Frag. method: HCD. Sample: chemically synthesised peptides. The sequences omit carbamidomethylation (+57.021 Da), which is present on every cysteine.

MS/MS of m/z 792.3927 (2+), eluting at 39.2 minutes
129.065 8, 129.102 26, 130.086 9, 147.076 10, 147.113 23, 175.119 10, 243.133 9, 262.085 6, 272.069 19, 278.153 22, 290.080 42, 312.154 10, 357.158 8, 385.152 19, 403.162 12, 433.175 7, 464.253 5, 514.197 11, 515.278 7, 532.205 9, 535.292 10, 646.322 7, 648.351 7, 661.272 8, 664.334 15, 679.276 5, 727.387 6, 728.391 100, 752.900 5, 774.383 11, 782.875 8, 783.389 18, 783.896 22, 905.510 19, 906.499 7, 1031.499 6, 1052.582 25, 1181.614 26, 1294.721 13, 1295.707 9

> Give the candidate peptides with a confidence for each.
ECIEFLKEASVMK (very high, 99%)

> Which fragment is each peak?
290.080,b2
129.102,y1-H2O
1181.614,y10
1052.582,y9
147.113,y1
783.896,precursor-H2O^2 13C
278.153,y2
272.069,b2-H2O
905.510,y8
385.152,b3-H2O
783.389,precursor-H2O^2
664.334,y6
1294.721,y11
403.162,b3
514.197,b4-H2O
535.292,y5
532.205,b4
130.086,y1-NH3
243.133,internal-IE
661.272,b5-H2O
646.322,y6-H2O
262.085,a2
679.276,b5
464.253,y4

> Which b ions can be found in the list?
b2, b3, b4 and b5.

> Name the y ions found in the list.
y1, y2, y4, y5, y6, y8, y9, y10 and y11.

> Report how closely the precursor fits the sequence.
From the calculated m/z, 792.3940, an error of -1.7 ppm follows.

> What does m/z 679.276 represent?
The m/z 679.276 peak is b5, meaning the first 5 residues (ECIEF), charge 1+.